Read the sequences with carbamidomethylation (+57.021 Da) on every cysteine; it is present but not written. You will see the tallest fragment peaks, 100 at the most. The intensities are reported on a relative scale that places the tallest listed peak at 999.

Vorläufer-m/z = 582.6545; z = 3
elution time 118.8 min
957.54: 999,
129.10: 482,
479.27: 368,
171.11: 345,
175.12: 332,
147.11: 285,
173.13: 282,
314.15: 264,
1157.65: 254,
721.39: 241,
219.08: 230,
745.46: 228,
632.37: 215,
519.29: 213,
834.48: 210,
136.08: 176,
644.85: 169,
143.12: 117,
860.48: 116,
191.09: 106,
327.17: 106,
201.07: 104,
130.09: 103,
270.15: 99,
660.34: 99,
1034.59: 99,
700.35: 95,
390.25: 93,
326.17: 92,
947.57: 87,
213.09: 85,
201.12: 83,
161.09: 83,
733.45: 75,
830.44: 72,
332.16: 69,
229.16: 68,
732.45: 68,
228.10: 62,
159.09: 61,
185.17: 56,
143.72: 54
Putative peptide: LGSTVMSLPDLLESKR
Confidence: 99%
Mods: none
Molecular formula: C75H132N20O25S
Monoisotopic mass: 1744.9393 Da
Mass error: +1.3 ppm
Bond coverage: 10 of 15
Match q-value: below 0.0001
Source protein: Sec1 family domain-containing protein 1 (sly-1, Q20364)
Protein positions: 370-385
Precursor neutral mass: 1744.942 Da
Assignments:
a2	143.12
b2	171.11
int TV-CO	173.13
y1	175.12
int MS-CO	191.09
int MS-H2O	201.07
int TV	201.12
int PD	213.09
int MS	219.08
int TVM-H2O	314.15
int LPD	326.17
int TVM	332.16
y3	390.25
y8²⁺	479.27
y4	519.29
y5	632.37
y11²⁺	644.85
y6	745.46
y7	860.48
y8	957.54
y10	1157.65

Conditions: Species of origin: Caenorhabditis elegans. Experimental condition: material: whole animals, neuronal proteins labelled by TurboID; genotype: pan-neuronal pkc-1(A160E) gain of function; pan-neuronal TurboID; time: young adult; extract: streptavidin-enriched proteins, total peptides. Digestion: trypsin. Peptides were fragmented with HCD and the spectra were recorded on Q Exactive HF.